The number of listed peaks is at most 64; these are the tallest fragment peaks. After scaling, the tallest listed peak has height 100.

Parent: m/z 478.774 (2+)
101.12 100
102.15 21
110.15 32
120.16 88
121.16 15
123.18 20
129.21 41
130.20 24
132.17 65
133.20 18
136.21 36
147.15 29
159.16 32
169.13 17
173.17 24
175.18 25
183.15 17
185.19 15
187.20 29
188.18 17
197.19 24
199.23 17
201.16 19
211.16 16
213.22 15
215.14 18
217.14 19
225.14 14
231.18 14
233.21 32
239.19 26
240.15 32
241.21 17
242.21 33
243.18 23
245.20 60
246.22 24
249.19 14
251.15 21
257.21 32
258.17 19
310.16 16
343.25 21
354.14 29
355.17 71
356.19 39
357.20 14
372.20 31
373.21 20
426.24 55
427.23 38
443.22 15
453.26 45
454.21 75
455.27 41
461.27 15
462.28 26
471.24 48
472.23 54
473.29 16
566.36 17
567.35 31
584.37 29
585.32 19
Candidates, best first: {"QQDVIQLL": "99%"}
PTMs: none | Chemical formula: C42H73N11O14 | Calculated mass: 955.5338 Da | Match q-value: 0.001 | Protein match: Hexamerin 110 (Hex110, A0A7M6UMR7) | Residues: 33-40 | Observed mass: 955.533 Da | Specificity: one end was not made by the enzyme | Order not shown by the fragments: none
Matched peaks:
mz,ion
101.12,a1
132.17,y1
239.19,b2-H2O
240.15,b2-NH3
245.20,y2
257.21,b2
354.14,b3-H2O
355.17,b3-NH3
372.20,b3
453.26,b4-H2O
471.24,b4
566.36,b5-H2O
584.37,b5

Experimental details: The biological source of the sample is Apis mellifera. Sample details: material: hemocytes; extract: cell-surface tryptic shaving peptides. Enzyme: trypsin. Tandem mass spectra were obtained on Orbitrap Exploris 240 by means of HCD fragmentation. MS2 resolution: low (0.5 m/z tolerance).